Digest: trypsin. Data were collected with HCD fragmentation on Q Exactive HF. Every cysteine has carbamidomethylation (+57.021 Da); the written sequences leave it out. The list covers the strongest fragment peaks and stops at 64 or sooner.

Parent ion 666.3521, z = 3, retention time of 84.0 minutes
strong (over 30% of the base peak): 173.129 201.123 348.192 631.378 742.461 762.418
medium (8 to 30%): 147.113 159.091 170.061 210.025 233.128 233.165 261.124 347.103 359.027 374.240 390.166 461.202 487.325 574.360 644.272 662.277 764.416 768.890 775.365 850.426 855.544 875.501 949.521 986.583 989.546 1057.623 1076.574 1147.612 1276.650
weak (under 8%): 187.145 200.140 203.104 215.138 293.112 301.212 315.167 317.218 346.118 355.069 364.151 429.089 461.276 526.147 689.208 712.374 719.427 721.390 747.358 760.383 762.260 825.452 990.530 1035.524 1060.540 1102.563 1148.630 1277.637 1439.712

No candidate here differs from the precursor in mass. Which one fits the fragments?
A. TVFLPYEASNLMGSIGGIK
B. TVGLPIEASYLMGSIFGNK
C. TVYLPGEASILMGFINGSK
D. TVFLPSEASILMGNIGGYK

Answer: A, TVFLPYEASNLMGSIGGIK. Number of matched b and y ions: 19 for A, 3 for B, 4 for C and 6 for D.

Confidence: very strong, 99%
Fragment ions: y7 at 631.378 | y8 at 762.418 | a2 at 173.129 | b2 at 201.123 | b3 at 348.192 | internal-PYE at 390.166 | y9 at 875.501 | y4 at 374.240 | internal-PY-CO at 233.128 | internal-PYEA at 461.202 | y11 at 1076.574 | y10 at 989.546 | internal-PY at 261.124 | y6 at 574.360 | internal-PYEASN at 662.277 | y12 at 1147.612 | y1 at 147.113 | y13 at 1276.650 | y15(2+) at 768.890 | b7 at 850.426 | y5 at 487.325 | y3 at 317.218 | b4 at 461.276 | internal-YEA at 364.151 | y14 at 1439.712 | internal-YE at 293.112 | b6 at 721.390 | internal-SNL at 315.167 | y15-NH3(2+) at 760.383